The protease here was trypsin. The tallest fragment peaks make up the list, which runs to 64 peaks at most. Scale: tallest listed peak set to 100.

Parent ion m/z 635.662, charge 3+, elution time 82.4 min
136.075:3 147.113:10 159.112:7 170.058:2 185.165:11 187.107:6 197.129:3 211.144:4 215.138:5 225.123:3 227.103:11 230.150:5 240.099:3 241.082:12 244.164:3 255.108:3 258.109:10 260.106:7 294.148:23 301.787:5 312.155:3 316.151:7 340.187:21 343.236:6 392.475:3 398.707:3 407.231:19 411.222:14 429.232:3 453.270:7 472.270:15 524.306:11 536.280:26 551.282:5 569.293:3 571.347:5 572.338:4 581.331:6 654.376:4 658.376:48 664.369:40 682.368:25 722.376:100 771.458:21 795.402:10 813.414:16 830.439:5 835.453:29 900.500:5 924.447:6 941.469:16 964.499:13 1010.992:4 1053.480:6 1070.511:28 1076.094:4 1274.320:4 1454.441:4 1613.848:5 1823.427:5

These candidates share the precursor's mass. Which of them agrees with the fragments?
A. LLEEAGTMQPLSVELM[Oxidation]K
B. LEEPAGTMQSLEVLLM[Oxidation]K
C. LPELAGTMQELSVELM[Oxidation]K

C, peptide LPELAGTMQELSVELM[Oxidation]K.

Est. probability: 0.95
Identified fragments: {"147.113": "y1 +K", "294.148": "y2 +M[Oxidation]", "407.231": "y3 +L", "536.280": "y4 +E", "722.376": "y6 +SV", "835.453": "y7 +L", "964.499": "y8 +E", "211.144": "b2 +LP", "340.187": "b3 +E", "453.270": "b4 +L", "524.306": "b5 +A", "581.331": "b6 +G", "682.368": "b7 +T", "813.414": "b8 +M", "941.469": "b9 +Q", "1070.511": "b10 +E", "230.150": "y2-CH4SO", "571.347": "y5-CH4SO", "658.376": "y6-CH4SO", "771.458": "y7-CH4SO", "900.500": "y8-CH4SO", "664.369": "b7-H2O", "795.402": "b8-H2O", "924.447": "b9-NH3", "1053.480": "b10-NH3", "654.376": "a7", "159.112": "int(SV-CO)", "187.107": "int(SV)", "227.103": "int(PE)", "240.099": "int(QE-H2O)", "258.109": "int(QE)", "260.106": "int(MQ)", "316.151": "int(SVE)", "411.222": "int(PELA)", "429.232": "int(ELSV)", "569.293": "int(PELAGT)"}